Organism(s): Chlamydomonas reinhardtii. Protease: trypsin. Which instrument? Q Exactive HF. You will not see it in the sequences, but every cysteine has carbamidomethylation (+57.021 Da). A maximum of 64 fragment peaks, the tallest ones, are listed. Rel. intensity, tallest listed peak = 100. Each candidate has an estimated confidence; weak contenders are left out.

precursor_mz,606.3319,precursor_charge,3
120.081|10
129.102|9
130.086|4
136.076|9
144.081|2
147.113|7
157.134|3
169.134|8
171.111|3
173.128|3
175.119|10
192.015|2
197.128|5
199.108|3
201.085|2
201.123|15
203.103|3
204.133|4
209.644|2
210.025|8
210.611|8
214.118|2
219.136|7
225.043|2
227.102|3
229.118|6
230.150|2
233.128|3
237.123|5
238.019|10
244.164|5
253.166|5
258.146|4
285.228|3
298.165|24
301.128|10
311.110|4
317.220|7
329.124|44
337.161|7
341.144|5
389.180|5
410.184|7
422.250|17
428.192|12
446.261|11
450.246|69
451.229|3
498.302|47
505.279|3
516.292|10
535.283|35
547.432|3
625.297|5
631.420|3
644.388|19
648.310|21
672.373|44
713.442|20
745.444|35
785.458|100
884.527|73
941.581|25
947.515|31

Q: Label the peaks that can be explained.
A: 129.102 is y(1)-H2O, 130.086 is y(1)-NH3, 147.113 is y(1), 204.133 is y(2), 317.220 is y(3), 337.161 is b(4), 422.250 is a(5), 446.261 is y(4), 450.246 is b(5), 745.444 is y(7)

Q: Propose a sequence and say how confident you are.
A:
1. HAAGIPAEEPVTVVELGK [0.99]